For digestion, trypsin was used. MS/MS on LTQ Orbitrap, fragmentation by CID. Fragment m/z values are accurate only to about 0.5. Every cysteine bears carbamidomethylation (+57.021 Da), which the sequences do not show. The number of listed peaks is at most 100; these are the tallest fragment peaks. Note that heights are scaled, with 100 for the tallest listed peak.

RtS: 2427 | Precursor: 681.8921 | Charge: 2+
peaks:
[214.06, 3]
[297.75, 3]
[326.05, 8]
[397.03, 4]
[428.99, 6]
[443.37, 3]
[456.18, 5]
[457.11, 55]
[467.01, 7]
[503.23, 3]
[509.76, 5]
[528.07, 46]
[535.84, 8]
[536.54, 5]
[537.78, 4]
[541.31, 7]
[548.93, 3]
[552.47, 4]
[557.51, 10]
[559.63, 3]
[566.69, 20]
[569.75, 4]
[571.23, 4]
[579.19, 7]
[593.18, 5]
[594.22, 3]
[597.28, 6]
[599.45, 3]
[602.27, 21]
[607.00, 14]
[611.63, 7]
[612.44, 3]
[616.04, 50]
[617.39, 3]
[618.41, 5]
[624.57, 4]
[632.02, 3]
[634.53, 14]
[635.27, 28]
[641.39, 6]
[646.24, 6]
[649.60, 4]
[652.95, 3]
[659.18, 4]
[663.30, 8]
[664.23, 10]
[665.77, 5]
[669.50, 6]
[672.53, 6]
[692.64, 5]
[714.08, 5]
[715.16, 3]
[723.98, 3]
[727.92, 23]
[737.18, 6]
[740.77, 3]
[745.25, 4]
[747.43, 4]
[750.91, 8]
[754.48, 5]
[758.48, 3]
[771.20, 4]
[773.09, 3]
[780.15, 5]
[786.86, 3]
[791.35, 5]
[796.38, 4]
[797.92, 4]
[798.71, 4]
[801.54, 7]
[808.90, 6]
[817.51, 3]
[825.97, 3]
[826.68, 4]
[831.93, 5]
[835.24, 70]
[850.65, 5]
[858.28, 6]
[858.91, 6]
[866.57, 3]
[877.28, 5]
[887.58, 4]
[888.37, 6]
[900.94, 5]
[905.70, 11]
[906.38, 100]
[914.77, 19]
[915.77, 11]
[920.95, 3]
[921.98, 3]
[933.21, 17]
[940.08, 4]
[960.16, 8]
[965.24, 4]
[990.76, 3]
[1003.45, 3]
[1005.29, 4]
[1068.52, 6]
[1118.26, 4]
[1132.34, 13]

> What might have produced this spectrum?
FM(+15.99)KIVSLAPEVL
Chance of being right: 0.99

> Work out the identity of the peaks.
906.38 b8, 835.24 b7, 457.11 y4, 616.04 b11++, 528.07 y5, 635.27 b5, 727.92 y7, 566.69 b10++, 607.00 a5, 1132.34 b10, 535.84 b4, 1068.52 y10, 888.37 b8-H2O, 1003.45 b9

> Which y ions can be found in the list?
y4, y5, y7 and y10.

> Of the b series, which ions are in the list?
b4, b5, b7, b8, b9, b10 and b11.

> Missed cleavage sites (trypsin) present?
n = 1; after K3.